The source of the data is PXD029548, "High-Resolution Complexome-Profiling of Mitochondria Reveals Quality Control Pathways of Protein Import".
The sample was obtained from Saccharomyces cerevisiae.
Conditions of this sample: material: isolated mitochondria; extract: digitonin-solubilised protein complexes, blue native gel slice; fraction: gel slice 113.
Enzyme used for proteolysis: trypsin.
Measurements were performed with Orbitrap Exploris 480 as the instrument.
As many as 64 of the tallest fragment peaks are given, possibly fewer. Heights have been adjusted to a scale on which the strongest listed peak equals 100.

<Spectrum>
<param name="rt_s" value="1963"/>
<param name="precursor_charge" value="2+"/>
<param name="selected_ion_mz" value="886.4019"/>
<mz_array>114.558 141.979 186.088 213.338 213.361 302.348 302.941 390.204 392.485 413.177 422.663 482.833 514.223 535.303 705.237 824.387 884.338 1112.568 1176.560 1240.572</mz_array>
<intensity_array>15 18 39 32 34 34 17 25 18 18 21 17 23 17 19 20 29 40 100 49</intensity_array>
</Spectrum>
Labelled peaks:
390.204 y3 +SQR
824.387 y7
1240.572 y11
186.088 b2 +NA
1176.560 y11-CH4SO
413.177 b5-H2O
514.223 b6-H2O
Leading candidate: NASSATPATM(+15.99)TSM(+15.99)VSQR
Estimated probability: 0.90
Not ruled out: -
Elemental formula: C68H118N22O29S2
Calculated mass: 1770.7876 Da
Error: +0.9 ppm
Intensity explained: 47%
Bond coverage: 4 of 16
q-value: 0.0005
Protein match: Threonine--tRNA ligase, mitochondrial (MST1, P07236)
Observed mass: 1770.789 Da